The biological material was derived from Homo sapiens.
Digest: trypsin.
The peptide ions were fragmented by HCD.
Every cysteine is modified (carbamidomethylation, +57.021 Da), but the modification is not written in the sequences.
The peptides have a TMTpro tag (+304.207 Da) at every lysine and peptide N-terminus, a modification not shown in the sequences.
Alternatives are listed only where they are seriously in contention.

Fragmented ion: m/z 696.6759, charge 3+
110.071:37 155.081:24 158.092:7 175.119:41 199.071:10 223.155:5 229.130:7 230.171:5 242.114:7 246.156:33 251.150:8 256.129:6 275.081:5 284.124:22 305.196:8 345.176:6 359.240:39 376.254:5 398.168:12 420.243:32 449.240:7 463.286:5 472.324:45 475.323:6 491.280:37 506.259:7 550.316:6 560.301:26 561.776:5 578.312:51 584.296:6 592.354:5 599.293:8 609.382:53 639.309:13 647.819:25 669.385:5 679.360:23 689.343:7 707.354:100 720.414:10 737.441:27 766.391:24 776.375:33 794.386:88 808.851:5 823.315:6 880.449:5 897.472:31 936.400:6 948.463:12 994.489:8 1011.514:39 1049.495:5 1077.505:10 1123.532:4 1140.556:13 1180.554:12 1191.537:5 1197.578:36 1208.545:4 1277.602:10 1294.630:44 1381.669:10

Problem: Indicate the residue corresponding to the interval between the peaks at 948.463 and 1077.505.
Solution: A difference of 129.042 is observed; it matches glutamate (E), residue mass 129.043.

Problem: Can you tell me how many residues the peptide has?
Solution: Its length is 16 residues.

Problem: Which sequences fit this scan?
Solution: DASESPGENCQHLLAR
Assignment confidence: near certain

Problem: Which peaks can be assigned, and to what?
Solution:
110.071,imm. H
155.081,PG internal
158.092,y_1-NH3
175.119,y_1
223.155,HL-CO internal
229.130,y_2-NH3
242.114,SPG internal
246.156,y_2
251.150,HL internal
275.081,NC internal
284.124,PGE internal
305.196,y_5++
359.240,y_3
398.168,PGEN internal
420.243,b_1
449.240,y_7++
463.286,a_2
472.324,y_4
491.280,b_2
506.259,y_8++
550.316,a_3
560.301,b_3-H2O
561.776,y_9-H2O++
578.312,b_3
592.354,y_5-NH3
599.293,y_10++
609.382,y_5
639.309,y_11-NH3++
647.819,y_11++
679.360,a_4
689.343,b_4-H2O
707.354,b_4
720.414,y_6-NH3
737.441,y_6
766.391,a_5
776.375,b_5-H2O
794.386,b_5
808.851,b_12++
880.449,y_7-NH3
897.472,y_7
948.463,b_7
994.489,y_8-NH3
1011.514,y_8
1077.505,b_8
1123.532,y_9-NH3
1140.556,y_9
1180.554,y_10-NH3
1191.537,b_9
1197.578,y_10
1277.602,y_11-NH3
1294.630,y_11
1381.669,y_12